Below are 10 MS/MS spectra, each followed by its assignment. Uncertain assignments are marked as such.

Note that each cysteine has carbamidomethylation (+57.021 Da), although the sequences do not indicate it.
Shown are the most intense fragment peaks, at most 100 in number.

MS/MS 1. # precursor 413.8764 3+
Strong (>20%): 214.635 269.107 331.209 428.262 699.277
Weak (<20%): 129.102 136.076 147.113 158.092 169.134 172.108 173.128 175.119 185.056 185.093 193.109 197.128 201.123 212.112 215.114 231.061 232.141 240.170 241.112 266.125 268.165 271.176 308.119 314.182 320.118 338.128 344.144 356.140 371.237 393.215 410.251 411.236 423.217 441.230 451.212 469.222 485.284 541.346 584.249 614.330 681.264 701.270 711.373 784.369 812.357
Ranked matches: {"HMSIN(+0.98)DLPVGR": "99%"}
Fragment ions:
- 175.119: y1
- 232.141: y2
- 331.209: y3
- 428.262: y4
- 214.635: y4 2+
- 541.346: y5
- 271.176: y5 2+
- 269.107: b2
- 356.140: b3
- 469.222: b4
- 584.249: b5
- 699.277: b6
- 812.357: b7
- 158.092: y1-NH3
- 215.114: y2-NH3
- 314.182: y3-NH3
- 410.251: y4-H2O
- 411.236: y4-NH3
- 338.128: b3-H2O
- 451.212: b4-H2O
- 681.264: b6-H2O
- 241.112: a2
- 441.230: a4
- 784.369: a7
- 169.134: internal-PV-CO
- 173.128: internal-SI-CO
- 197.128: internal-PV
- 201.123: internal-SI
- 231.061: internal-N(+0.98)D
- 344.144: internal-IN(+0.98)D

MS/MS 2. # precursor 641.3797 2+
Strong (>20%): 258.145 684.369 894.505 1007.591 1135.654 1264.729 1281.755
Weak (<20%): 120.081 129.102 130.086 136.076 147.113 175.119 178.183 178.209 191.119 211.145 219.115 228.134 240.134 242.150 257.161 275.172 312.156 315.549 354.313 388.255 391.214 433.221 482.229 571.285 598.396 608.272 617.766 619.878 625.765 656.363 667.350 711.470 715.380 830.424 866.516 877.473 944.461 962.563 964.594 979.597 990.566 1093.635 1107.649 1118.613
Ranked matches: {"(+43.01)-RLEEIPLLQK": "30%"}
Fragment ions:
- 147.113: y1
- 275.172: y2
- 388.255: y3
- 598.396: y5
- 711.470: y6
- 571.285: b4
- 684.369: b5
- 391.214: b6 2+
- 894.505: b7
- 1007.591: b8
- 1135.654: b9
- 129.102: y1-H2O
- 130.086: y1-NH3
- 257.161: y2-H2O
- 258.145: y2-NH3
- 877.473: b7-NH3
- 990.566: b8-NH3
- 1118.613: b9-NH3
- 866.516: a7
- 979.597: a8
- 1107.649: a9
- 1281.755: p
- 211.145: internal-IP
- 242.150: internal-LQ

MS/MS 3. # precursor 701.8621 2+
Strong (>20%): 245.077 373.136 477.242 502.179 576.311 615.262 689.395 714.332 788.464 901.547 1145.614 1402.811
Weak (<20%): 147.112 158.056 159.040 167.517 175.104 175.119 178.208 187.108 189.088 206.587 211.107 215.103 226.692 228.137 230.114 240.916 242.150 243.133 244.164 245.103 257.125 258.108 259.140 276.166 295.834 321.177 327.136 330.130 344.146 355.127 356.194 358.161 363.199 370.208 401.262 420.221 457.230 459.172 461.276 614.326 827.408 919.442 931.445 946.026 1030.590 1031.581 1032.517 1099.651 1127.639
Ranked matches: {"(+43.01)-DVDEIVLVGGSTR": "90%"}
Fragment ions:
- 175.119: y1
- 276.166: y2
- 363.199: y3
- 420.221: y4
- 477.242: y5
- 576.311: y6
- 689.395: y7
- 788.464: y8
- 901.547: y9
- 1030.590: y10
- 1145.614: y11
- 159.040: b1
- 258.108: b2
- 373.136: b3
- 502.179: b4
- 615.262: b5
- 714.332: b6
- 827.408: b7
- 259.140: y2-NH3
- 355.127: b3-H2O
- 230.114: a2
- 187.108: internal-VD-CO
- 189.088: internal-ST
- 215.103: internal-VD
- 243.133: internal-EI
- 245.077: internal-DE
- 344.146: internal-VDE
- 358.161: internal-DEI
- 457.230: internal-VDEI

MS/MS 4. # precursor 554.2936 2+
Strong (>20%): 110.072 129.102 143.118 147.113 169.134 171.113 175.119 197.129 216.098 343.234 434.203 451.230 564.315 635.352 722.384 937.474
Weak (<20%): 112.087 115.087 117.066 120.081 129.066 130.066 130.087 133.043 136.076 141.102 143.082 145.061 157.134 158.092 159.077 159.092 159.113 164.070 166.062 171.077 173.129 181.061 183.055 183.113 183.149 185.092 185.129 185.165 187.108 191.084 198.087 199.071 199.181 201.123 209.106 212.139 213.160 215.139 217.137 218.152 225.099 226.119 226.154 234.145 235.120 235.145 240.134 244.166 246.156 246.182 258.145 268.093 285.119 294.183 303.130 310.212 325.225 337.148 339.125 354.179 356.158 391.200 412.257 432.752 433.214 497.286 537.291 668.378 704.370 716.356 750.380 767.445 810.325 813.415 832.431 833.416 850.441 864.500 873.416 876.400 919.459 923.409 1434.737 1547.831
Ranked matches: {"GISQSALP(+15.99)YR": "35%"}
Fragment ions:
- 175.119: y1
- 451.230: y3
- 564.315: y4
- 635.352: y5
- 722.384: y6
- 850.441: y7
- 937.474: y8
- 171.113: b2
- 258.145: b3
- 158.092: y1-NH3
- 434.203: y3-NH3
- 704.370: y6-H2O
- 832.431: y7-H2O
- 833.416: y7-NH3
- 919.459: y8-H2O
- 240.134: b3-H2O
- 143.118: a2
- 157.134: internal-AL-CO
- 159.077: internal-SA
- 173.129: internal-IS-CO
- 183.113: internal-IS-H2O
- 185.129: internal-AL
- 198.087: internal-SQ-H2O
- 201.123: internal-IS
- 216.098: internal-SQ
- 285.119: internal-SQS-H2O
- 303.130: internal-SQS
- 112.087: immonium R-NH3
- 136.076: immonium Y

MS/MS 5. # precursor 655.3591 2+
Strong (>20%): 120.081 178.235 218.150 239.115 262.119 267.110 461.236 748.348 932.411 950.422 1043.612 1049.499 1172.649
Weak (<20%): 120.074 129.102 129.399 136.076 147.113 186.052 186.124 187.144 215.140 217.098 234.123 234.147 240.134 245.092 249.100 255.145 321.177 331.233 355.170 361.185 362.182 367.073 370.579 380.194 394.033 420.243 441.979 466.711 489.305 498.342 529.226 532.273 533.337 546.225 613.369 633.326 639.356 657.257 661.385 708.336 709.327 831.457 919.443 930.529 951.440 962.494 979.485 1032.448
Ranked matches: {"HELVNN(+0.98)LGTIAK": "50%", "HELVN(+0.98)NLGTIAK": "50%"}
Fragment ions for the first candidate:
- 147.113: y1
- 218.150: y2
- 331.233: y3
- 489.305: y5
- 831.457: y8
- 930.529: y9
- 1043.612: y10
- 1172.649: y11
- 267.110: b2
- 380.194: b3
- 708.336: b6
- 979.485: b9
- 129.102: y1-H2O
- 249.100: b2-H2O
- 362.182: b3-H2O
- 239.115: a2

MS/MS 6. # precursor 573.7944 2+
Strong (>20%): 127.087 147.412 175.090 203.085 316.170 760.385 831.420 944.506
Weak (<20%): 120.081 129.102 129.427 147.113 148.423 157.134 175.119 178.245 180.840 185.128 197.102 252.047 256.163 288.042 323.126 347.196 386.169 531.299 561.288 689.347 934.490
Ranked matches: {"AMLAAQDVAEK": "99%"}
Fragment ions:
- 147.113: y1
- 347.196: y3
- 561.288: y5
- 689.347: y6
- 760.385: y7
- 831.420: y8
- 944.506: y9
- 203.085: b2
- 316.170: b3
- 129.102: y1-H2O
- 175.090: a2
- 157.134: internal-LA-CO
- 185.128: internal-LA
- 386.169: internal-AAQD

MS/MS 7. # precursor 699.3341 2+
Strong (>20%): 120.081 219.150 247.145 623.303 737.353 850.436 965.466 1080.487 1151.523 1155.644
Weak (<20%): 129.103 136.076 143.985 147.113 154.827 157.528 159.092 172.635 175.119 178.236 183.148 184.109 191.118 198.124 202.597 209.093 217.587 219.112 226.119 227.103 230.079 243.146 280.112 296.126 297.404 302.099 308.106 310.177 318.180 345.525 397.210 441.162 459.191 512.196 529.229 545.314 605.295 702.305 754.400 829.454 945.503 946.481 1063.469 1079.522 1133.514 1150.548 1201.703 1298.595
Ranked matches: {"VFAN(+0.98)DLNPESYK": "99%"}
Fragment ions:
- 147.113: y1
- 310.177: y2
- 397.210: y3
- 623.303: y5
- 737.353: y6
- 850.436: y7
- 965.466: y8
- 1080.487: y9
- 1151.523: y10
- 1298.595: y11
- 247.145: b2
- 318.180: b3
- 129.103: y1-H2O
- 605.295: y5-H2O
- 1063.469: y9-NH3
- 1133.514: y10-H2O
- 219.150: a2
- 191.118: internal-FA-CO
- 209.093: internal-PE-H2O
- 219.112: internal-FA
- 227.103: internal-PE
- 302.099: internal-AN(+0.98)D
- 120.081: immonium F
- 136.076: immonium Y

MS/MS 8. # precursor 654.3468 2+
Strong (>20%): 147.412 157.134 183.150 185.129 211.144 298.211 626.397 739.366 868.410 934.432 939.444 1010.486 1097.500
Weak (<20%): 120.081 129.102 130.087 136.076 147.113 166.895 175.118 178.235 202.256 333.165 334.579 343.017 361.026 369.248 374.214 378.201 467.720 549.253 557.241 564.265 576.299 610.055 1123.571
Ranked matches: {"ALIAAQ(+0.98)YSGADVK": "99%"}
Fragment ions:
- 147.113: y1
- 576.299: y6
- 739.366: y7
- 868.410: y8
- 939.444: y9
- 1010.486: y10
- 1123.571: y11
- 185.129: b2
- 298.211: b3
- 369.248: b4
- 129.102: y1-H2O
- 130.087: y1-NH3
- 157.134: a2
- 136.076: immonium Y

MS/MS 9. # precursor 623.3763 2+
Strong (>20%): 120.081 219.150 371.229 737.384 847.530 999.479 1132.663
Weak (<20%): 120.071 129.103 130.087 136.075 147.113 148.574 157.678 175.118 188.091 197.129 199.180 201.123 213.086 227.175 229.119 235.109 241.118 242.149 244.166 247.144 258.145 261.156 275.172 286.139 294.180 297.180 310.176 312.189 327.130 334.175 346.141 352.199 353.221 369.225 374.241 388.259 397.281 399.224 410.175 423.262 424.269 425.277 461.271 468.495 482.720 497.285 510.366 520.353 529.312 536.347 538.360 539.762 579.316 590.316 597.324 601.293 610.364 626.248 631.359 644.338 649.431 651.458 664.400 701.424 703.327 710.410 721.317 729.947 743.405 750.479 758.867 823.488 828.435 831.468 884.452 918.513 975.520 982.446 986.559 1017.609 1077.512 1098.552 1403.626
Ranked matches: {"IN(+0.98)GLPTLILYK": "99%"}
Fragment ions:
- 147.113: y1
- 310.176: y2
- 423.262: y3
- 536.347: y4
- 649.431: y5
- 750.479: y6
- 847.530: y7
- 424.269: y7 2+
- 1132.663: y10
- 229.119: b2
- 286.139: b3
- 399.224: b4
- 597.324: b6
- 710.410: b7
- 823.488: b8
- 129.103: y1-H2O
- 130.087: y1-NH3
- 579.316: b6-H2O
- 201.123: a2
- 258.145: a3
- 371.229: a4
- 425.277: internal-LPTL
- 538.360: internal-PTLIL
- 701.424: internal-PTLILY
- 136.075: immonium Y

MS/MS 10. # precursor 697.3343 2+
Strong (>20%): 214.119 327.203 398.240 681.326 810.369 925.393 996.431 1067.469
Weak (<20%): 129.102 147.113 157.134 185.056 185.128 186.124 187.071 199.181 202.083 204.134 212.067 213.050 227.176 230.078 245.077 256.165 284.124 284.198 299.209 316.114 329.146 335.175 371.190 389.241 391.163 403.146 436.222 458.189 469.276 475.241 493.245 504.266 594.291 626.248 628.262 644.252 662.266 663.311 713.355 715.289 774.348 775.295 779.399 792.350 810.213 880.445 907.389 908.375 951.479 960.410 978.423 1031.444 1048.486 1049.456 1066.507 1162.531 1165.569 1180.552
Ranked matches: {"(+43.01)-GILAADESTGTMGK": "90%"}
Fragment ions:
- 147.113: y1
- 204.134: y2
- 335.175: y3
- 436.222: y4
- 493.245: y5
- 594.291: y6
- 681.326: y7
- 810.369: y8
- 925.393: y9
- 996.431: y10
- 1067.469: y11
- 1180.552: y12
- 214.119: b2
- 327.203: b3
- 398.240: b4
- 469.276: b5
- 129.102: y1-H2O
- 663.311: y7-H2O
- 792.350: y8-H2O
- 907.389: y9-H2O
- 908.375: y9-NH3
- 978.423: y10-H2O
- 1049.456: y11-H2O
- 1162.531: y12-H2O
- 186.124: a2
- 299.209: a3
- 157.134: internal-LA-CO
- 185.128: internal-LA
- 187.071: internal-AD
- 199.181: internal-IL-CO
- 227.176: internal-IL
- 245.077: internal-DE
- 256.165: internal-LAA
- 316.114: internal-ADE
- 371.190: internal-LAAD
- 391.163: internal-TGTM
- 403.146: internal-ADES

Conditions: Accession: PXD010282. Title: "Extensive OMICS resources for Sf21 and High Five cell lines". Species listed for the study: Spodoptera frugiperda and Trichoplusia ni. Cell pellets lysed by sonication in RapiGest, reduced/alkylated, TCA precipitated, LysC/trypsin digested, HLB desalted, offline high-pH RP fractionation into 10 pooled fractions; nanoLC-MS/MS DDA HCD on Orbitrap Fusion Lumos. The sample was digested using trypsin. Fragment peaks have been charge-reduced to 1+ wherever their charge could be determined.